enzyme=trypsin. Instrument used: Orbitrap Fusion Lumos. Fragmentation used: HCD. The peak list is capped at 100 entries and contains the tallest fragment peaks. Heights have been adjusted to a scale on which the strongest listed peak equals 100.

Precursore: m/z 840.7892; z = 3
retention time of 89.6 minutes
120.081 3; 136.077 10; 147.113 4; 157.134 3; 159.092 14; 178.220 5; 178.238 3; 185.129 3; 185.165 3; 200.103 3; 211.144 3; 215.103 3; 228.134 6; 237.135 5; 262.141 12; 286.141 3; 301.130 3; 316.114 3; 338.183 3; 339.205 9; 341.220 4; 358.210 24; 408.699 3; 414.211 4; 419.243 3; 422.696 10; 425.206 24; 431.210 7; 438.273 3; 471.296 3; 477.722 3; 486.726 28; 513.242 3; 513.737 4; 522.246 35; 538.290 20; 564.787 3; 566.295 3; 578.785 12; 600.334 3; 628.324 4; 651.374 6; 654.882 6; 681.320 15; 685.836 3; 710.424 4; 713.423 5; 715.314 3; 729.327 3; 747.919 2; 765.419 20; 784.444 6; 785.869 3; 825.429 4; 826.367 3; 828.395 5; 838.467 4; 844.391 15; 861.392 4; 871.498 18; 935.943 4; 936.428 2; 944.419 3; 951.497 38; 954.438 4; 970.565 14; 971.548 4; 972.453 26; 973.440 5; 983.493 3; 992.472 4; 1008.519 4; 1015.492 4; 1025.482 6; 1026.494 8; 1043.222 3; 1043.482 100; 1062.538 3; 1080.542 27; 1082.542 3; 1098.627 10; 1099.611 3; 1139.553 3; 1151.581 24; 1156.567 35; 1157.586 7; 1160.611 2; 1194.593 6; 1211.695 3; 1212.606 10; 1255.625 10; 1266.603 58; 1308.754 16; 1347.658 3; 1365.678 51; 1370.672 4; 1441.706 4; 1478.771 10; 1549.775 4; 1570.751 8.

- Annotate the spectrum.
  147.113 = y1, 159.092 = W immonium, 228.134 = b3, 341.220 = b4, 358.210 = y3, 471.296 = y4, 600.334 = y5, 654.882 = y12++, 710.424 = b8, 713.423 = y6, 747.919 = y13++, 784.444 = y7, 871.498 = y8, 970.565 = y9, 1008.519 = b12-H2O, 1098.627 = y10, 1194.593 = b13-H2O, 1211.695 = y11, 1212.606 = b13, 1308.754 = y12

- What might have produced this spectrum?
  GVAIQAGIDGGSWPLQVSALEIPNK
Confidence: 99%
Not ruled out: none

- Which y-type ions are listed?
  y1, y3, y4, y5, y6, y7, y8, y9, y10, y11, y12 and y13.

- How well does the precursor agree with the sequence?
  Using the theoretical m/z of 840.7867, one obtains an error of +2.9 ppm.